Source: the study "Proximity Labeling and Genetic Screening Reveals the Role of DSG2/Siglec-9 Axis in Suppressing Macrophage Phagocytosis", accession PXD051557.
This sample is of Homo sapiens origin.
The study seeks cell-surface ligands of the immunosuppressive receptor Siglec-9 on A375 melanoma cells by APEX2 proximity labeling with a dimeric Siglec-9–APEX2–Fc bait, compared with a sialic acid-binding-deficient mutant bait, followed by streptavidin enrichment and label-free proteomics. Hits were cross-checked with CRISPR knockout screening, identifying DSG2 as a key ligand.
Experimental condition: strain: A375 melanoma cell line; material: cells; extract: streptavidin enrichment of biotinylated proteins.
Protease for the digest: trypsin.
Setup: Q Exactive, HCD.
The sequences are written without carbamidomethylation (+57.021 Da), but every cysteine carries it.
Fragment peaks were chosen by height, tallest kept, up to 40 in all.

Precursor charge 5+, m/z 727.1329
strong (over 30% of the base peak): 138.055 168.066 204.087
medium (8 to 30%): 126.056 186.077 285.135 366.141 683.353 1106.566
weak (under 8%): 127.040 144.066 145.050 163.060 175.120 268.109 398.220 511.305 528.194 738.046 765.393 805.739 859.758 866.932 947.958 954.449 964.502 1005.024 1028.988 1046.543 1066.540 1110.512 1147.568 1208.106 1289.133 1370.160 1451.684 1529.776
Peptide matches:
1. FHLLGDPHTKN(+1622.58)CTLSIR	90%
Cleavages seen: 5 of 16
Taxon: Homo sapiens
Neutral mass: 3630.628 Da
Peak identities:
ion	m/z
y1	175.120
b2	285.135
b3	398.220
b4	511.305
b6	683.353
ox HexNAc fragment	138.055
ox HexNAc fragment	144.066
ox HexNAc-2H2O	168.066
ox HexNAc-H2O	186.077
ox HexNAc	204.087
ox HexHexNAc	366.141
ox Hex2HexNAc	528.194
Y1+++	738.046
Y2+++	805.739
Y3+++	859.758
Y0++	1005.024
Y1++	1106.566
Y2++	1208.106
Y3++	1289.133
Y4++	1370.160